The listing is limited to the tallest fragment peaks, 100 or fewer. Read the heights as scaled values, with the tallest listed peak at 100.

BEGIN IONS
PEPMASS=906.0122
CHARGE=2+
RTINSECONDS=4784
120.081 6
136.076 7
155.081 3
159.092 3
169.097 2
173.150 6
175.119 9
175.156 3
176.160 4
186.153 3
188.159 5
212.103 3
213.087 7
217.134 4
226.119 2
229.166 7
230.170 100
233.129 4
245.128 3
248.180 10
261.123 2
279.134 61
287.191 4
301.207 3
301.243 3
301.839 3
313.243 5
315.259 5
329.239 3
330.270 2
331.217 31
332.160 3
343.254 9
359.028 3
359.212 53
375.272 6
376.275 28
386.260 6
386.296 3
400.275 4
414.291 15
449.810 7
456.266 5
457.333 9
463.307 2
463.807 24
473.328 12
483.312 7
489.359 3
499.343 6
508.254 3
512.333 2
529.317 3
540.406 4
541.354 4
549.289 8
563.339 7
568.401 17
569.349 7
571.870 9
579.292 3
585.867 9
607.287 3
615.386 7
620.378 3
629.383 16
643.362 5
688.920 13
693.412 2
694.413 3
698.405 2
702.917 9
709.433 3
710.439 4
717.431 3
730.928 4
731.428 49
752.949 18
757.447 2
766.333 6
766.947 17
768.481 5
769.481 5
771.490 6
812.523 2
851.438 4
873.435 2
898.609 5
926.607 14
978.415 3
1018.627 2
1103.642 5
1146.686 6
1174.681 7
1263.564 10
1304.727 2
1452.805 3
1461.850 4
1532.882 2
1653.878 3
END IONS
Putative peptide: [TMT6plex]-EPLK[TMT6plex]PFSFGAPY
Confidence: 99%
Lower-ranked matches: none close
Elemental formula: C83[13C]8H133N15[15N]2O21 | Calculated monoisotopic mass: 1810.0071 Da | Precursor error: +1.5 ppm | Matched intensity: 51% | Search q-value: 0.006 | Protein match: Hemocyanin type 2 (A0A7R6MNQ8) | Position in protein: 1891-1902 | Neutral mass: 1810.010 Da | Order not fixed by the main ion series: P5-F6, P11-Y12
Labelled peaks: 120.08 = Imm-F, 136.08 = Imm-Y, 226.12 = int. GAP, 230.17 = whole tag, 261.12 = y_2-H2O, 279.13 = y_2, 331.22 = a_1, 332.16 = y_3-H2O, 359.21 = b_1, 456.27 = b_2, 541.35 = a_3, 568.40 = int. PLK[TMT6plex], 569.35 = b_3, 585.87 = b_6^2, 607.29 = int. PFSFGA, 620.38 = b_7-H2O^2, 629.38 = b_7^2, 702.92 = b_8^2, 731.43 = b_9^2, 766.95 = b_10^2, 812.52 = int. PLK[TMT6plex]PF, 898.61 = a_4, 926.61 = b_4, 1452.81 = y_11, 1461.85 = b_9, 1532.88 = b_10

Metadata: The sample is from Haliotis discus hannai. The sample: run type: fraction series; material: cerebral ganglion; time of day: 00:00 (group D) and 12:00 (group L) mixed in TMT set. The sample was digested using trypsin. Fragmentation: HCD; instrument: LTQ FT.